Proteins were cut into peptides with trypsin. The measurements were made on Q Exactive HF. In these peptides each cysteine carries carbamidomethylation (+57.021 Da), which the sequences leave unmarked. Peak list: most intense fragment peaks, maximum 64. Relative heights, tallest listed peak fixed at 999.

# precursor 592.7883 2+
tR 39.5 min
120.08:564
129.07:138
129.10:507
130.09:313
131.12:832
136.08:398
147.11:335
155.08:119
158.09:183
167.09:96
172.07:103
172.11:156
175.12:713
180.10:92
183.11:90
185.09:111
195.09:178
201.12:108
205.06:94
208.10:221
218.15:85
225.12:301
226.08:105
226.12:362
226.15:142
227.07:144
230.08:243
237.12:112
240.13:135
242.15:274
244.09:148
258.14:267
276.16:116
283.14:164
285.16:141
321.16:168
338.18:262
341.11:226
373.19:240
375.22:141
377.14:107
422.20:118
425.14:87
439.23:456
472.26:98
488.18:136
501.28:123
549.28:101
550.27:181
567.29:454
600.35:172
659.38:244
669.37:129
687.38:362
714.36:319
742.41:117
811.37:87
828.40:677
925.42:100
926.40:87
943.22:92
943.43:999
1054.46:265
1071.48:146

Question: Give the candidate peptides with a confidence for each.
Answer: LQDNFQTYR
Match confidence: very high, 99%

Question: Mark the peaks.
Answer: y7 943.43, y1 175.12, y6 828.40, F immonium 120.08, y3 439.23, y4 567.29, Y immonium 136.08, y5 714.36, b2-NH3 225.12, b2 242.15, y8-NH3 1054.46, y2 338.18, int DN 230.08, y1-NH3 158.09, y4-NH3 550.27, y2-NH3 321.16, int QD 244.09, y8 1071.48, y3-NH3 422.20, int DNF 377.14, y4-H2O 549.28, y7-H2O 925.42, y7-NH3 926.40, y6-NH3 811.37
Probable co-eluting peptide: KPQFVSPGQM(+15.99)GNIVEK, 3+, precursor 592.31. Ions: y1 147.11, b2 226.15, y3 375.22, b4 501.28, b5 600.35, y6 659.38, b6 687.38